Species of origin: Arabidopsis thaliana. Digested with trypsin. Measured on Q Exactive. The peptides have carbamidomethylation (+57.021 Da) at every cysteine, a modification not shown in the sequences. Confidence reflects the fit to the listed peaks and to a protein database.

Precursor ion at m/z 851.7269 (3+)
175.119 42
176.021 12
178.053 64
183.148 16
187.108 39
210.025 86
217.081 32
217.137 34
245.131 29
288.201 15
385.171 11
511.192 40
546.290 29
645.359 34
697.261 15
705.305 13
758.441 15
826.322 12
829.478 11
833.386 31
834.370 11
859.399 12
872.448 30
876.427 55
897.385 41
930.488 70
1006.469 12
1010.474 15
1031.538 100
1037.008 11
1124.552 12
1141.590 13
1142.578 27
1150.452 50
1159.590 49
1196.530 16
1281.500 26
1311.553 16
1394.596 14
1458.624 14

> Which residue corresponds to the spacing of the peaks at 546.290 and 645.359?
Subtraction gives 99.069, which matches the residue mass of valine (V) (99.068).

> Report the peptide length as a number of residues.
Residue count: 23.

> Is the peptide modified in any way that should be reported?
Negative.

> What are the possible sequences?
GSSKSEEWSGDMLQTGDIVEEIR (99%)

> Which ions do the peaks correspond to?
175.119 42 y1
176.021 12 unknown
178.053 64 unknown
183.148 16 unknown
187.108 39 unknown
210.025 86 unknown
217.081 32 SE internal
217.137 34 ML-CO internal
245.131 29 ML internal
288.201 15 y2
385.171 11 unknown
511.192 40 unknown
546.290 29 y4
645.359 34 y5
697.261 15 unknown
705.305 13 b7
758.441 15 y6
826.322 12 unknown
829.478 11 unknown
833.386 31 unknown
834.370 11 unknown
859.399 12 unknown
872.448 30 unknown
876.427 55 unknown
897.385 41 unknown
930.488 70 y8
1006.469 12 unknown
1010.474 15 unknown
1031.538 100 y9
1037.008 11 unknown
1124.552 12 unknown
1141.590 13 y10-H2O
1142.578 27 y10-NH3
1150.452 50 b11
1159.590 49 y10
1196.530 16 y21-NH3^2
1281.500 26 b12
1311.553 16 unknown
1394.596 14 b13
1458.624 14 unknown

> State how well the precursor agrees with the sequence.
The m/z should be 851.7306 in theory, so the error is -4.4 ppm.